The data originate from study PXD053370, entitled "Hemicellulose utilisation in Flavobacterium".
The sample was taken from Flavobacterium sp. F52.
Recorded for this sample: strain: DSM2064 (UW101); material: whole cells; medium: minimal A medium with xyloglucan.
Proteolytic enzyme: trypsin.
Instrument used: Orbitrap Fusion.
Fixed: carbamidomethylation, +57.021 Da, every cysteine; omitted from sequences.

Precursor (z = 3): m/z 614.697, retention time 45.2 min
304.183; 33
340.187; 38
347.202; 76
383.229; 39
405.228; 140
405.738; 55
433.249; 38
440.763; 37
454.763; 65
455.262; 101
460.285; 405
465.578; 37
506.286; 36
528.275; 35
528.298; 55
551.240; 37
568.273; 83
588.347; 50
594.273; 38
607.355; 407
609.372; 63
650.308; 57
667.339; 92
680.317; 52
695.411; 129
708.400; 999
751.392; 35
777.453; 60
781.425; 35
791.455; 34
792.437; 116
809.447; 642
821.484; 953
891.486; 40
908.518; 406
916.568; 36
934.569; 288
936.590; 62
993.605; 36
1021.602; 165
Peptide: KIPELNNVIITFLTAR
Confidence: firm
Modifications: none
Molecular formula: C85H144N22O23
Calculated monoisotopic mass: 1841.0775 Da
Intensity explained: 82%
Cleavages seen: 8 of 15
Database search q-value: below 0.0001
Source protein: Phosphate regulon transcriptional regulatory protein PhoB (phoP_1, A0A1G5K5G7)
Position in protein: 76-91
Marked peaks: 347.20: y3 +TAR | 460.29: y4 +L | 607.36: y5 +F | 304.18: y5++ | 708.40: y6 +T | 821.48: y7 +I | 934.57: y8 +I | 695.41: b6 | 809.45: b7 +N | 405.23: b7++ | 908.52: b8 +V | 454.76: b8++ | 1021.60: b9 +I | 891.49: b8-NH3 | 993.61: a9 | 340.19: int IPE | 568.27: int PELNN | 667.34: int PELNNV